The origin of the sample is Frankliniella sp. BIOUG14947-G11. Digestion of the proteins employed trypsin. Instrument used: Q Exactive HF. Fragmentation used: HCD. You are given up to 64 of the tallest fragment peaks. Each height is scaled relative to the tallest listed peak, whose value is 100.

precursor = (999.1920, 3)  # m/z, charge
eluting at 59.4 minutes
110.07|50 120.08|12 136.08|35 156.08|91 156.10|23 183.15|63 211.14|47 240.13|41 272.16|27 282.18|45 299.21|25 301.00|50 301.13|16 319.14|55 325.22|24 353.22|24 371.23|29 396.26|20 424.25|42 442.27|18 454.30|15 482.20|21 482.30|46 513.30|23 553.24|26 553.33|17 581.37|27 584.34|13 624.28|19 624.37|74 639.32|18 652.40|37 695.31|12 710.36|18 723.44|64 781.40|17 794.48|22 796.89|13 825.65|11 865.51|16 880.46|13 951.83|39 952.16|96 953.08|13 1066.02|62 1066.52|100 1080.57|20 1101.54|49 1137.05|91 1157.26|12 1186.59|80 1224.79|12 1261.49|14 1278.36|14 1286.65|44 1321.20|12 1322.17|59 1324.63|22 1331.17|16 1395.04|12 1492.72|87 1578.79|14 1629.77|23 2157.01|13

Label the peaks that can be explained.
- 110.07: H immonium
- 136.08: Y immonium
- 156.08: y1
- 183.15: int PI-CO
- 211.14: int PI
- 240.13: b3
- 272.16: int AK(+72.02)
- 282.18: int API
- 301.13: y2-H2O
- 319.14: y2
- 325.22: a4
- 353.22: b4
- 371.23: int AK(+72.02)V
- 396.26: a5
- 424.25: b5
- 442.27: int AK(+72.02)VA
- 482.20: y3
- 482.30: int PIAK(+72.02)
- 553.24: y4
- 581.37: int PIAK(+72.02)V
- 624.28: y5
- 624.37: b6
- 639.32: int PVAYAH
- 652.40: int PIAK(+72.02)VA
- 695.31: y6
- 723.44: b7
- 794.48: b8
- 865.51: b9
- 951.83: y27+++
- 952.16: y27+++ isotope
- 1066.02: y20++
- 1066.52: y20++ isotope
- 1101.54: y21++
- 1137.05: y22++
- 1186.59: y23++
- 1286.65: y24++
- 1322.17: y25++
- 1324.63: y12
- 1492.72: y14
- 1629.77: y15

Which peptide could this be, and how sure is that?
AAPIAK(+72.02)VAAPVAYAHPAPLGYQAAAAYYH, 90%